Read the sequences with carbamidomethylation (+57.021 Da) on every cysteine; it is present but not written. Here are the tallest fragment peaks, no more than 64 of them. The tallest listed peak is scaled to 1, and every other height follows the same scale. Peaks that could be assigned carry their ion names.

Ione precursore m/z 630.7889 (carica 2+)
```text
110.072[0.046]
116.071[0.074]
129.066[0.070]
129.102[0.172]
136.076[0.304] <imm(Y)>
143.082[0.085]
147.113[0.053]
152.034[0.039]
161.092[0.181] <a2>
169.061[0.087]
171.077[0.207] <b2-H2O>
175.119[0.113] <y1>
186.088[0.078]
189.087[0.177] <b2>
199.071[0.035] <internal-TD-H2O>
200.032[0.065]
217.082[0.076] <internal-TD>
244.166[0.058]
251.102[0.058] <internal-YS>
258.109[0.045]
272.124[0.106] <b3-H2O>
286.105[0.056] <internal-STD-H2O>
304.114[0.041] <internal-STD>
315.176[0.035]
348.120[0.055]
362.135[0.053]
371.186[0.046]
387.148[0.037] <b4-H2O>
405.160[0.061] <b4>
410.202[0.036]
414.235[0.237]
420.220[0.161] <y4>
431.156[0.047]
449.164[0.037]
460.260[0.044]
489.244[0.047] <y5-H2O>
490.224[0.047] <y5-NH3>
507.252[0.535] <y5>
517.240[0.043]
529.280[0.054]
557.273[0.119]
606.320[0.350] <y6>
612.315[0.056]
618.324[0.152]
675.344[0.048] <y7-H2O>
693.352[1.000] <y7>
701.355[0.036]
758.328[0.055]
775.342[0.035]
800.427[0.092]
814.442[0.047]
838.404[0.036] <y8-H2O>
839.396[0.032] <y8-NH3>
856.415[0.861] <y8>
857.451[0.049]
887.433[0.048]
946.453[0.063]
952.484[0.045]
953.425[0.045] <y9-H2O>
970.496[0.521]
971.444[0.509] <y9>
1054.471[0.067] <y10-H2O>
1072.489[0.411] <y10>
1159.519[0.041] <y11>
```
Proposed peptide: TSTDYSVSGTSR (firm)
PTMs: none | Molecular formula: C50H81N15O23 | Error: +0.2 ppm | Share of listed intensity explained: 66%

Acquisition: organism=Apis mellifera. Digestion of the proteins employed trypsin. The mass spectrometer was Q Exactive.